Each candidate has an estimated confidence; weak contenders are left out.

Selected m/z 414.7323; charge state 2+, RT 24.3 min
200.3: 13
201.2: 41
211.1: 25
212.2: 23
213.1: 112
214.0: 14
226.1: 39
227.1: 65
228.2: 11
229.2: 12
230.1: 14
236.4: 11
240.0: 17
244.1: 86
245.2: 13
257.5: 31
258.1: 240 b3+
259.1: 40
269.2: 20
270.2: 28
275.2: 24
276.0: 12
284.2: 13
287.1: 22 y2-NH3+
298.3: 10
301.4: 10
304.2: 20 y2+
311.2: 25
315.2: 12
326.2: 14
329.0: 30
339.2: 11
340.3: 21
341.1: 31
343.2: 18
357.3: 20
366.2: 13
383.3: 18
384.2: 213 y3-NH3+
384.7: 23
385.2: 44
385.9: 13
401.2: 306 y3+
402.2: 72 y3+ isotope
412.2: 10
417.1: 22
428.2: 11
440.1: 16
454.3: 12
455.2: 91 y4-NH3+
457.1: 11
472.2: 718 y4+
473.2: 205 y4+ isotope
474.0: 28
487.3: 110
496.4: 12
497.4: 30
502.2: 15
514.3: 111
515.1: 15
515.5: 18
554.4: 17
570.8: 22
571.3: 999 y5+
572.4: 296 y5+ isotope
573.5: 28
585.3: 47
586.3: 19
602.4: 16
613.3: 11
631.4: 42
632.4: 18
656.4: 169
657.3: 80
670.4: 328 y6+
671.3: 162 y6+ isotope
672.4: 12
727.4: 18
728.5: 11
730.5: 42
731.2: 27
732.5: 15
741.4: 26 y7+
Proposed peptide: SAVVAPER - secure
Molecular formula: C35H61N11O12
Precursor error: -0.1 ppm
Intensity explained: 65%
Protein match: Large ribosomal subunit protein uL15c (RPL15, P25873)
Taxon: Arabidopsis thaliana

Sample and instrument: Source species: Arabidopsis thaliana. The study asks how light and the E3 ligase COP1 control intron retention and nuclear detainment of intron-retained transcripts through the spliceosome during Arabidopsis seedling photomorphogenesis. For this proteomics part, tagged dominant cop1-6 suppressor proteins (DCS1–DCS6) were immunoprecipitated from overexpression lines, and co-purified proteins were identified to define the DCS interactomes and their links to the spliceosome. Recorded for this sample: genotype: DCS5 overexpression (YFP tag); treatment: immunoprecipitation bait DCS5 (YFP tag). Protease: trypsin. The peptide ions were fragmented by HCD; the mass spectrometer was Orbitrap Fusion. The fragment scans are low resolution (about ±0.5 m/z).